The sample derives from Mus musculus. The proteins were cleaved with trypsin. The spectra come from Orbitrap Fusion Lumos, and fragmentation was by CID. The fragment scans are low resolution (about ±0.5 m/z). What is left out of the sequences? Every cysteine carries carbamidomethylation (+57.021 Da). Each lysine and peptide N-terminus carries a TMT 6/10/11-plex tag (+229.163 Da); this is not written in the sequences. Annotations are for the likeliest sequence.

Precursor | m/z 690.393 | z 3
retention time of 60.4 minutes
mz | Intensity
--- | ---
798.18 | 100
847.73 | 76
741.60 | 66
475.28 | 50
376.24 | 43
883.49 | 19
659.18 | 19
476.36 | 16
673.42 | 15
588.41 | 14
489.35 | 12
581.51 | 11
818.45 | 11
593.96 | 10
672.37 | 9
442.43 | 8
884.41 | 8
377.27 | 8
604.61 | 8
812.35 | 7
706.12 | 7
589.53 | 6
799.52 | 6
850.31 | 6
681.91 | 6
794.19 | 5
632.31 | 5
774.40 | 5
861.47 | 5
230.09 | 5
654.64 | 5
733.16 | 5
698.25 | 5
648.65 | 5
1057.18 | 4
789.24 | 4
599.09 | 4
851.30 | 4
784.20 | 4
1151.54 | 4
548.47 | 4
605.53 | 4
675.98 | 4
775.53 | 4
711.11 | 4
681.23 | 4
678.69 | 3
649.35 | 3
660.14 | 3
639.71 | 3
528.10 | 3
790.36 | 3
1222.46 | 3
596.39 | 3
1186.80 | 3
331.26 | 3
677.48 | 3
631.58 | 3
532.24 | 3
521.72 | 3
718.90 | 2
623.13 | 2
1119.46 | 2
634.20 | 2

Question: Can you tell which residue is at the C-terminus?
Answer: Lysine, i.e. K.

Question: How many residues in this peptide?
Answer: 16 residues.

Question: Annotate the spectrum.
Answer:
- y1, 376.24
- y2, 475.28
- y3, 588.41
- y5, 774.40
- y6, 861.47
- y9++, 593.96
- b1, 331.26
- b7, 883.49
- b7++, 442.43
- b10++, 604.61
- b13++, 741.60
- b14++, 798.18
- b15++, 847.73
- y1 M+1, 377.27
- y2 M+1, 476.36
- y3 M+1, 589.53
- b7 M+1, 884.41

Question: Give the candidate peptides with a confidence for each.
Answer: TPQAANAPDLSDAIVK
Reliability: confident

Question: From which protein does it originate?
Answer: Bridge-like lipid transfer protein family member 3B (Bltp3b, A2RSJ4), residues 293 to 308.